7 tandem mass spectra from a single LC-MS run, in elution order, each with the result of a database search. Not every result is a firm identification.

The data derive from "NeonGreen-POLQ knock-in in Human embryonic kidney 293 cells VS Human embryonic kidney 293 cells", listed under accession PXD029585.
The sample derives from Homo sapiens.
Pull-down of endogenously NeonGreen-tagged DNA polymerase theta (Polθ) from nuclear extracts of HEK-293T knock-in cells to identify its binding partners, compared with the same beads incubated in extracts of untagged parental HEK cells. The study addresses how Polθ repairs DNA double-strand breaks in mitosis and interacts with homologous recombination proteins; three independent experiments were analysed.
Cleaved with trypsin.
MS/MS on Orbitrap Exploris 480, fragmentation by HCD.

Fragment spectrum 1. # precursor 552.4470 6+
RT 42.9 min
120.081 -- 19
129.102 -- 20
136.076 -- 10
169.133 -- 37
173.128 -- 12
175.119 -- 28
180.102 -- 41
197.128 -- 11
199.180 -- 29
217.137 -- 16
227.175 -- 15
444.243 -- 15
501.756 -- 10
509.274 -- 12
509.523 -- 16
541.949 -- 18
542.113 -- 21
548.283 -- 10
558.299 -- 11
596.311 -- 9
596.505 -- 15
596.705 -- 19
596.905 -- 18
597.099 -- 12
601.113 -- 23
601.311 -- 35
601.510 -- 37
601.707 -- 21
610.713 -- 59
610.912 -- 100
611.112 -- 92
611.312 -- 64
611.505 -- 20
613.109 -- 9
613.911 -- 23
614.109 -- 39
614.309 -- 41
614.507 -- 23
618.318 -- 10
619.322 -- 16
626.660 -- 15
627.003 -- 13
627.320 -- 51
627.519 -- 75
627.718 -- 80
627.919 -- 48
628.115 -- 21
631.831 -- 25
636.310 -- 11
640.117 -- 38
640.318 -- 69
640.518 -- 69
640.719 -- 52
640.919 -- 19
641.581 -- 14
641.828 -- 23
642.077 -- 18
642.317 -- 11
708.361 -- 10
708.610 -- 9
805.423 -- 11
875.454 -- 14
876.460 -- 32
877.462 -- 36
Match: none found

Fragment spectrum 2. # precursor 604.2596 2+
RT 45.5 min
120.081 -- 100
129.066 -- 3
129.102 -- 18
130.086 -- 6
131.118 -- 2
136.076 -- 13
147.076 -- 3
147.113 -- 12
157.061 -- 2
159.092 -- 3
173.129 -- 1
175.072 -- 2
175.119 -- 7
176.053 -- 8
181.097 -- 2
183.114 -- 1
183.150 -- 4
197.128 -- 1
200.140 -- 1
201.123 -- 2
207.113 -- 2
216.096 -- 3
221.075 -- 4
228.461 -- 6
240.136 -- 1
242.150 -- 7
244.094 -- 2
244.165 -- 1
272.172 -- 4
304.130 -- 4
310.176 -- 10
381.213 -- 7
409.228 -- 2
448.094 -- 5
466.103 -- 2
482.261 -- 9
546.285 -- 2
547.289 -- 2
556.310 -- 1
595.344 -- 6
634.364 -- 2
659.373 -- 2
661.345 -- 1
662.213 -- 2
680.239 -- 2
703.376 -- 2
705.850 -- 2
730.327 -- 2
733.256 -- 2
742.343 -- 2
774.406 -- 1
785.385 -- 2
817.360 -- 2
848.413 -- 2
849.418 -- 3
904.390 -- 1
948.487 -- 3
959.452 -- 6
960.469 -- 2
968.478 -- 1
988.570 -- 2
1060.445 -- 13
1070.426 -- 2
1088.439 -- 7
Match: none found

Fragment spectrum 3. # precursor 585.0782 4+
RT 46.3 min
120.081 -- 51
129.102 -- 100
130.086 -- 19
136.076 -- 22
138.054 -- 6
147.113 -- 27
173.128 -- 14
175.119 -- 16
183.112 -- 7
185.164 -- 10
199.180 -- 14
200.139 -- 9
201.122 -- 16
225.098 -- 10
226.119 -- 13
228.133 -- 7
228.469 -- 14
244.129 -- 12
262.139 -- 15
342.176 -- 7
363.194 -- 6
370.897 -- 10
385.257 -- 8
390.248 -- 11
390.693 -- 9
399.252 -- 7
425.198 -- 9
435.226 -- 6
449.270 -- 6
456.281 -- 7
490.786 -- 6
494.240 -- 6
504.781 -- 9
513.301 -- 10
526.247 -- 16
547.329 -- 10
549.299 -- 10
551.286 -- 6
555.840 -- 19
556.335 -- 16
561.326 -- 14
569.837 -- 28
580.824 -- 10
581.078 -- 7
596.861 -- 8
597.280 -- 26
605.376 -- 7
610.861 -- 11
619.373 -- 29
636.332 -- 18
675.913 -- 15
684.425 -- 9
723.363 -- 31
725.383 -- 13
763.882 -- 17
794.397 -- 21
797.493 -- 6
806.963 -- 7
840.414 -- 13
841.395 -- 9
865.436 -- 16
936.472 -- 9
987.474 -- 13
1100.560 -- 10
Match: KLFTIERLHLPPDLSDTVSR, tentative
Peak assignments:
120.081,immonium F
175.119,y1
561.326,b9-NH3++
569.837,b9++
580.824,precursor-NH3++++
581.078,precursor-NH3++++ 13C
725.383,y13++
Likely co-fragmented peptide: VTVGDAATTAAASSSSVTR, 3+, precursor 584.63. Ions: b2 201.122, y5 549.299, y6 636.332, y7 723.363, y8 794.397, y9 865.436, y10 936.472

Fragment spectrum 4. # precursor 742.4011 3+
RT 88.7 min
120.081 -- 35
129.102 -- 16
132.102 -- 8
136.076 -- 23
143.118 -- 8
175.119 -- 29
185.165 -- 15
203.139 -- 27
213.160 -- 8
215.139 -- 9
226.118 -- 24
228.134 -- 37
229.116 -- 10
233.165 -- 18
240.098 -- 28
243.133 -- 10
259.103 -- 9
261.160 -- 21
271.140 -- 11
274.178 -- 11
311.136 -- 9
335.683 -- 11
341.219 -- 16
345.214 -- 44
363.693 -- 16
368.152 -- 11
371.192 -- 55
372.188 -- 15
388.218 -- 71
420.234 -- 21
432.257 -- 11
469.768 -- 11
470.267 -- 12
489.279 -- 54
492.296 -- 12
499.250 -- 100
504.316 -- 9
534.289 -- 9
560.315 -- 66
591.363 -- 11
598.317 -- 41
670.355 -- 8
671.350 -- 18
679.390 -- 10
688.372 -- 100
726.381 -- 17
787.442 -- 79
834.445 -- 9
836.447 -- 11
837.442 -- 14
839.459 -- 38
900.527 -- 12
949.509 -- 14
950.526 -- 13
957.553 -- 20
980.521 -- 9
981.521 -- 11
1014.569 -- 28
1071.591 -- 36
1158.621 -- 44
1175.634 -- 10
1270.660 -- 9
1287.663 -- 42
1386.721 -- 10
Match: no peptide assigned

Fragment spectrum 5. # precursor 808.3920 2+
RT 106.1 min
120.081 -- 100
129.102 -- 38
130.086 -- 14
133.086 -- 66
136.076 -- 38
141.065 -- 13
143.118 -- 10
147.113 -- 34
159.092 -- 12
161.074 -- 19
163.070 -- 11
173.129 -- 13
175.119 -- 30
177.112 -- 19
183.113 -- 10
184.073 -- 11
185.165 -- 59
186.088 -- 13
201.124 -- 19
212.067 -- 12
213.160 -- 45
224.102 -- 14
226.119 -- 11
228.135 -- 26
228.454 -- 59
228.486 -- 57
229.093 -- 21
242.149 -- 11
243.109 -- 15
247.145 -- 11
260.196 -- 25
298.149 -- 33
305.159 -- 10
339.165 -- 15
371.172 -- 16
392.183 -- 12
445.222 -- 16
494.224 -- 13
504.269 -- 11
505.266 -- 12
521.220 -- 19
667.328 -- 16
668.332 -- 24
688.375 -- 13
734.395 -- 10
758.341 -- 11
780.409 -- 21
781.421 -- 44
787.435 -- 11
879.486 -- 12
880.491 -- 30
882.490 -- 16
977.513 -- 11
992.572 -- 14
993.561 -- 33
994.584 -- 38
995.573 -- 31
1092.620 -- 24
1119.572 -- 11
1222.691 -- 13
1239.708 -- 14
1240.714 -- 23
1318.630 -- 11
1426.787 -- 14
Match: no reliable match

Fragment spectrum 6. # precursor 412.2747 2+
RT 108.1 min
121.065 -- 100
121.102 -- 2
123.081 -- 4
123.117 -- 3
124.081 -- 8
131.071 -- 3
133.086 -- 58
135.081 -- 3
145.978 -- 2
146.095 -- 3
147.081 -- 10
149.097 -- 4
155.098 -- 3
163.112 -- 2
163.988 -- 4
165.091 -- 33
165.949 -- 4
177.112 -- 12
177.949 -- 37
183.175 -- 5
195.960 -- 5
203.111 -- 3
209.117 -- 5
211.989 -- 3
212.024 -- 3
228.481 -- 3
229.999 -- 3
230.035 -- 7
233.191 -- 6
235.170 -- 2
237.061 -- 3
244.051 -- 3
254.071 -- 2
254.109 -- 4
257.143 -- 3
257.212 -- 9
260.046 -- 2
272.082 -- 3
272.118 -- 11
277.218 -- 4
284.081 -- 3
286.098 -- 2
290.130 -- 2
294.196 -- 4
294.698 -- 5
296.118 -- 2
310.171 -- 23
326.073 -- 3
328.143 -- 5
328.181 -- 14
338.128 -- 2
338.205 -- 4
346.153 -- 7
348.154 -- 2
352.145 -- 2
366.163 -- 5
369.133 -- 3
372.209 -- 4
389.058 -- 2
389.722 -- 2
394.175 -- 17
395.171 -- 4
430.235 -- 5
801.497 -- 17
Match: no reliable match

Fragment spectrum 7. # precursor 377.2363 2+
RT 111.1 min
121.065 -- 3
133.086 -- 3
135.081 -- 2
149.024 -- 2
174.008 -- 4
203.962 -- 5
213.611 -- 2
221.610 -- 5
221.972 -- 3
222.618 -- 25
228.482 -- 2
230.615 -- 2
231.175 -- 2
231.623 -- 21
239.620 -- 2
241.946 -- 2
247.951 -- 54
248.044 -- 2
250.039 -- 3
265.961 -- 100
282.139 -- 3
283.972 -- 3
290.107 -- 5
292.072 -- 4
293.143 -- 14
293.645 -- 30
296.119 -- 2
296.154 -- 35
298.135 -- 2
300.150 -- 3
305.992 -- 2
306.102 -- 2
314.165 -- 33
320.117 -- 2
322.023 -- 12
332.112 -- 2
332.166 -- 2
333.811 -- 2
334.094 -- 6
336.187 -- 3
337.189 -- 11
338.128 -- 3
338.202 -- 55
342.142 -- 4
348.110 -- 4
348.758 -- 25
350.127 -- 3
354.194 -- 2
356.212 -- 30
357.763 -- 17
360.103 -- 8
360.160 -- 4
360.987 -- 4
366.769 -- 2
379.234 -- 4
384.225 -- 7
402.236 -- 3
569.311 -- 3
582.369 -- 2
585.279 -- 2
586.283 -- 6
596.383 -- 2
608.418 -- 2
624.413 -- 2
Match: no peptide assigned